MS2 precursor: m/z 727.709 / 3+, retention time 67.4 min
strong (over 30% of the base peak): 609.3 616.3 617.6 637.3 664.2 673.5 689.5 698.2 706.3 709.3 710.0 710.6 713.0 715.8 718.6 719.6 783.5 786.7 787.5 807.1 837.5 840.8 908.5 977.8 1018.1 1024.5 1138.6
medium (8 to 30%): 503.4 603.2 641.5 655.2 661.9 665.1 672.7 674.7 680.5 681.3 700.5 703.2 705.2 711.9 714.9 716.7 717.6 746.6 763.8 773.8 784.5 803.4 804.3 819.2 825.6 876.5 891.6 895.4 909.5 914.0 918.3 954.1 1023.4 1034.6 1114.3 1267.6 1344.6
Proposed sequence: INKFIGLQEDDAIDSFVEK
Confidence: very strong
Mods: none
Calculated mass: 2180.1001 Da
Intensity explained: 41%
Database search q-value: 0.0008
Order taken from the database: K3-F4, I13-D14, S15-E18
Peak identities: b7 = 786.7, y12^2 = 698.2, y7 = 837.5, b5 = 616.3, y14^2 = 783.5, y5 = 609.3, y17^2 = 977.8, y10 = 1138.6, b6 = 673.5, y8 = 908.5, b7 M+1 = 787.5, b18^2 = 1018.1, b11^2 = 637.3, y11 = 1267.6, b6 M+1 = 674.7, b4 = 503.4, y9 = 1023.4, y8 M+1 = 909.5, y18^2 = 1034.6, b12 = 1344.6

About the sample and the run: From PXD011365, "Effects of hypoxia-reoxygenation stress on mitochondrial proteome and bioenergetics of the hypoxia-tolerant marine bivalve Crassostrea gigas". The sample derives from Magallana gigas. Experimental condition: material: gill mitochondria. The peptides come from proteins digested with trypsin. Spectra were acquired by CID fragmentation. Fragments were measured at unit resolution, so match them within 0.5 m/z.